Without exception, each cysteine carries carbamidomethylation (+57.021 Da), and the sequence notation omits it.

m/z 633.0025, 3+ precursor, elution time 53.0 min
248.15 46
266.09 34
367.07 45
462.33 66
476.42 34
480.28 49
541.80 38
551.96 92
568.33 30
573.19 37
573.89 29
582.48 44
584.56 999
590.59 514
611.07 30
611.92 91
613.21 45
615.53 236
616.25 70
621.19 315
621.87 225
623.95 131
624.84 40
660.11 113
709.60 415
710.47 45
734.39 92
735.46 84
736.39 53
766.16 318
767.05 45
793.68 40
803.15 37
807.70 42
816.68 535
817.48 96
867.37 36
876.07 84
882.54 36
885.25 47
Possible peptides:
  GAHTIVTDRPDLAQQFK [firm, 99%]
PTMs: none
Chemical formula: C83H133N25O26
Matched intensity: 70%
Backbone bonds with an ion: 10 of 16
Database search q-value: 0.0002
Stretches of unproven order: G1-A2, T7-D8, P10-D11, A13-F16
Assignments: 248.15 -> b3-H2O | 266.09 -> b3 | 367.07 -> b4 | 476.42 -> b9^2 | 480.28 -> b5 | 551.96 -> y9^2 | 582.48 -> b11^2 | 584.56 -> b16^3 | 590.59 -> y15^3 | 621.19 -> y5 | 660.11 -> y11^2 | 709.60 -> y12^2 | 734.39 -> y6 | 766.16 -> y13^2 | 816.68 -> y14^2 | 876.07 -> b16^2 or y15-H2O^2

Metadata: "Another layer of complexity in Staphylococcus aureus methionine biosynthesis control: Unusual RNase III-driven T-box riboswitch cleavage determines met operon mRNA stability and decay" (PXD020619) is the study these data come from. The sample analysed here came from Staphylococcus aureus subsp. aureus str. Newman. Experimental condition: strain: Newman; material: cells; medium: chemically defined medium without methionine; treatment: methionine addition after methionine deprivation; dose: 10 mM methionine; time: 60 min after methionine addition; method: Orbitrap Elite, label-free. Protease: trypsin. Peptides were fragmented with CID. Fragments were measured at unit resolution, so match them within 0.5 m/z.